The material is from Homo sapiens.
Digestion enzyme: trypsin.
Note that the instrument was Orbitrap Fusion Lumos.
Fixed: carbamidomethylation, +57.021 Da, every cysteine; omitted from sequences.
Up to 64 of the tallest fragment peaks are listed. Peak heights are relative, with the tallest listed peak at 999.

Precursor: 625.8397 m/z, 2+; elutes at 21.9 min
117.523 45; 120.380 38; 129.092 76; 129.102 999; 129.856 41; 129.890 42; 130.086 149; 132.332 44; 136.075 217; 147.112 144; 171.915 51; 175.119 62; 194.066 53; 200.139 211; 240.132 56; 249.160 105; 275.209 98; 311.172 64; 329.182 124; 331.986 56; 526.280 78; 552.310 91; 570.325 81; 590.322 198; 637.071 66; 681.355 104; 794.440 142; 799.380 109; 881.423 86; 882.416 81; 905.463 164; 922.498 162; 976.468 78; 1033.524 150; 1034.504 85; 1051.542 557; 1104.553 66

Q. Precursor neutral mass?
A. That works out to 1249.665 Da: (m/z − 1.00728) × 2.

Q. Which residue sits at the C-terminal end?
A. K, that is, lysine.

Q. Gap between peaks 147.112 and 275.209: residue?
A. The spacing of 128.097 matches lysine (K), whose residue mass is 128.095.

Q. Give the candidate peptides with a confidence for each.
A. AKEQIENYKK (prob. 0.99)

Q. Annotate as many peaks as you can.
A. y1-H2O+ 129.102; y1-NH3+ 130.086; immonium Y 136.075; y1+ 147.112; b2+ 200.139; y2+ 275.209; b3-H2O+ 311.172; b3+ 329.182; y8++ 526.280; y4+ 552.310; b5+ 570.325; y9++ 590.322; y5+ 681.355; y6+ 794.440; y7-NH3+ 905.463; y7+ 922.498; b8+ 976.468; y8-H2O+ 1033.524; y8-NH3+ 1034.504; y8+ 1051.542